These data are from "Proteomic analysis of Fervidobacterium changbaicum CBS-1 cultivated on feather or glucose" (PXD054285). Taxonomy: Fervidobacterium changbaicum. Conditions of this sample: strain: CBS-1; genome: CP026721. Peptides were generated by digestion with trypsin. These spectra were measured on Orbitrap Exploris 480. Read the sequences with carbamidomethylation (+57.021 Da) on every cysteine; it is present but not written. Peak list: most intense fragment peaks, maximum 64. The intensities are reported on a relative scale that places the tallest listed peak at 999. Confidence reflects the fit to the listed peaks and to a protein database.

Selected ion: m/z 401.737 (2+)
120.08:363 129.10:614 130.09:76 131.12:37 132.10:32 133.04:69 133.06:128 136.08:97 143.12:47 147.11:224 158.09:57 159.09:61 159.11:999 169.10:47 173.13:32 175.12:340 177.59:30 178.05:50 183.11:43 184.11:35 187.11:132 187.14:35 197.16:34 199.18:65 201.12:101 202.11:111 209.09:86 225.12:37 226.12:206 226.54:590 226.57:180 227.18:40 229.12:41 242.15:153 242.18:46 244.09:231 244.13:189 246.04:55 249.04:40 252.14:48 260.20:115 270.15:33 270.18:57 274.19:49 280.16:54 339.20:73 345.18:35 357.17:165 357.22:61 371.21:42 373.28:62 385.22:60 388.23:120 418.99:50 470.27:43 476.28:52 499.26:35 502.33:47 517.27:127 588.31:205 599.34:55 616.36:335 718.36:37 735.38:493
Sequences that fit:
* SVNELLK 95%
PTMs: none
Elemental formula: C35H63N9O12
Backbone bonds with an ion: 5 of 6
Explained peaks: a2+ (159.11) | y1-H2O+ (129.10) | y5+ (616.36) | y1+ (147.11) | b2+ (187.11) | y2+ (260.20) | y1-NH3+ (130.09) | y3+ (373.28) | y5-NH3+ (599.34) | y4+ (502.33) | b2-H2O+ (169.10)